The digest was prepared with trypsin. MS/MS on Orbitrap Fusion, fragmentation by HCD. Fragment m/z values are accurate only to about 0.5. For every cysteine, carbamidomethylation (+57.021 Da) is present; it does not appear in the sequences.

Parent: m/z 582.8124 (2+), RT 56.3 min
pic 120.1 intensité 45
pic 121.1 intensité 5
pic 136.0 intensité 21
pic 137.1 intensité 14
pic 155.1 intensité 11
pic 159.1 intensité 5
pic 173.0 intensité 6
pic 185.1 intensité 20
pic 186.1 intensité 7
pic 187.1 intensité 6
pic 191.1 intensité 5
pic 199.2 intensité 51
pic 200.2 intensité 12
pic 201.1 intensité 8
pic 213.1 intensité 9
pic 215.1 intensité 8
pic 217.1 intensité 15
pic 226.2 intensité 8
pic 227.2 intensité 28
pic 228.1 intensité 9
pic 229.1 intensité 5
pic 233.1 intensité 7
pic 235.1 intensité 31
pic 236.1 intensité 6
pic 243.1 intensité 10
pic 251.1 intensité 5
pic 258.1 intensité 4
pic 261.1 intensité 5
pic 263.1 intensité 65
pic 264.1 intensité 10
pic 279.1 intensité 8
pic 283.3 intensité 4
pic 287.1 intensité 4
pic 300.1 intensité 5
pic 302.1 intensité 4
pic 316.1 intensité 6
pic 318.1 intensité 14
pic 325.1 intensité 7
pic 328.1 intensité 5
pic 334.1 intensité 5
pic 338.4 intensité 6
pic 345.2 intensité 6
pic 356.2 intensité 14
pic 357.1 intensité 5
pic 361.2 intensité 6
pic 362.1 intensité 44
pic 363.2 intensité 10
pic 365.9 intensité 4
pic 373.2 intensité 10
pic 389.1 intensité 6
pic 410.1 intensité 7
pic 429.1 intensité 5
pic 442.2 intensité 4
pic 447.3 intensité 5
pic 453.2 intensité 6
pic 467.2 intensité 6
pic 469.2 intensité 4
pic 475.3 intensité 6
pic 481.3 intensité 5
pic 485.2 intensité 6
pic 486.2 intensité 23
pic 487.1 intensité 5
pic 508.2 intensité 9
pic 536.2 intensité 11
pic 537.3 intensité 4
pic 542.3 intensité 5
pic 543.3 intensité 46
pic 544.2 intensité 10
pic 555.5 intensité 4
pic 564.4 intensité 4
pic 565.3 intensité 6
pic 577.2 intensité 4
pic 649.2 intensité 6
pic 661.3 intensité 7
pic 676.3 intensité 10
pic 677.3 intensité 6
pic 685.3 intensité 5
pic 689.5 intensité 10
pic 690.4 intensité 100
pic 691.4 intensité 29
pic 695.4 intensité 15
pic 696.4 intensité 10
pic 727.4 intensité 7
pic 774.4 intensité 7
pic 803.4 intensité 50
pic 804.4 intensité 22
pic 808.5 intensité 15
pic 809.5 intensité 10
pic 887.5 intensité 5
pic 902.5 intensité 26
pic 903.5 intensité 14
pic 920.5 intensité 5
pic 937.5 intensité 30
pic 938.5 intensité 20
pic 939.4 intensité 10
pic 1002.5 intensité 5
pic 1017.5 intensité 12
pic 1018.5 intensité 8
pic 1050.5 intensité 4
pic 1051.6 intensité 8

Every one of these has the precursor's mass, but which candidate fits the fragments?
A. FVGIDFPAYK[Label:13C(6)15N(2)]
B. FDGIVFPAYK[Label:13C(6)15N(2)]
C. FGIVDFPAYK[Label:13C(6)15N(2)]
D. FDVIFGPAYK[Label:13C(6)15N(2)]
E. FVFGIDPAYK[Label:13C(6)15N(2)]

FDVIFGPAYK[Label:13C(6)15N(2)], option D. Matches among the b and y ions: 5 for A, 7 for B, 5 for C, 13 for D and 6 for E.

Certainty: 0.99
Marked peaks:
* 155.1 = y1
* 318.1 = y2
* 389.1 = y3
* 486.2 = y4
* 543.3 = y5
* 690.4 = y6
* 803.4 = y7
* 902.5 = y8
* 1017.5 = y9
* 263.1 = b2
* 362.1 = b3
* 475.3 = b4
* 300.1 = y2-H2O
* 469.2 = y4-NH3
* 661.3 = b6-H2O
* 235.1 = a2
* 334.1 = a3
* 447.3 = a4
* 136.0 = immonium Y
* 363.2 = b3 iso1
* 487.1 = y4 iso1
* 544.2 = y5 iso1
* 691.4 = y6 iso1
* 804.4 = y7 iso1
* 903.5 = y8 iso1
* 1018.5 = y9 iso1